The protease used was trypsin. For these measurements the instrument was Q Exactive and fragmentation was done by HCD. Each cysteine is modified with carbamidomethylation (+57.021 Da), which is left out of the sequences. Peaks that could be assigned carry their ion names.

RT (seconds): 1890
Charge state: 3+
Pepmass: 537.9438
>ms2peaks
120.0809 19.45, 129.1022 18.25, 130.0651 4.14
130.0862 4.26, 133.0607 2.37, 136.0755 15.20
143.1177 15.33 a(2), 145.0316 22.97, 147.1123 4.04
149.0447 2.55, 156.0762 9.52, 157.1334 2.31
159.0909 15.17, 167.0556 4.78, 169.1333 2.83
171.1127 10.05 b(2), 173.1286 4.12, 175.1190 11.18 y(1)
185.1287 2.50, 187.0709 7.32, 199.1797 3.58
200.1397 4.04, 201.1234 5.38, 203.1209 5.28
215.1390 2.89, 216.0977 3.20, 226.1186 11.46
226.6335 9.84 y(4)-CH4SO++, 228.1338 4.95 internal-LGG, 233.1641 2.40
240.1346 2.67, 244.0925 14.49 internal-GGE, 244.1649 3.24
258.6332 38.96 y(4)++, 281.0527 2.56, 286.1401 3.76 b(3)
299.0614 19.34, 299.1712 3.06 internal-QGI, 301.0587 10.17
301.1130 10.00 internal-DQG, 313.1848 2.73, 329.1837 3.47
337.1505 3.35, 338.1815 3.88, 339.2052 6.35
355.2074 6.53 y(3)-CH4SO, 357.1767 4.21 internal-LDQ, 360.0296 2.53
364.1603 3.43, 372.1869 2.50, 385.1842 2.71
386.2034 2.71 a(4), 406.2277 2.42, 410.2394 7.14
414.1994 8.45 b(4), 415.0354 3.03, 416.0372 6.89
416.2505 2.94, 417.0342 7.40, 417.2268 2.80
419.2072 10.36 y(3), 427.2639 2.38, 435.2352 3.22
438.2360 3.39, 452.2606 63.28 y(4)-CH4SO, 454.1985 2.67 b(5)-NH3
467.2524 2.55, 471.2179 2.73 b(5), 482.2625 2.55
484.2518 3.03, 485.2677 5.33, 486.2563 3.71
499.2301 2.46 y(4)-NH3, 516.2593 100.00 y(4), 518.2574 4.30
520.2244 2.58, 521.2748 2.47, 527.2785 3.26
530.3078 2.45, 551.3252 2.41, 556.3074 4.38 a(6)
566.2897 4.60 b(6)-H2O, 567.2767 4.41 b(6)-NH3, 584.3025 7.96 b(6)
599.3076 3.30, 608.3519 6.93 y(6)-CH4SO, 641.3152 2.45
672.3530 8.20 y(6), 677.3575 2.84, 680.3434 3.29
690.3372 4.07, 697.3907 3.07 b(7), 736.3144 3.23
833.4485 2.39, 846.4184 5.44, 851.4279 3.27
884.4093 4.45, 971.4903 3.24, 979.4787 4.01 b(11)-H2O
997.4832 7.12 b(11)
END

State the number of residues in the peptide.
16 amino acid residues.

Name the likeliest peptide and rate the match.
GLDQGILGGEGVPPM(+15.99)R - firm, 99%

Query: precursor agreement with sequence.
Calculation gives m/z 537.9435, hence an error of +0.6 ppm.

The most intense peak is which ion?
The ion observed at m/z 516.2593 is y(4). It represents the last 4 residues (PPMR), charge 1+.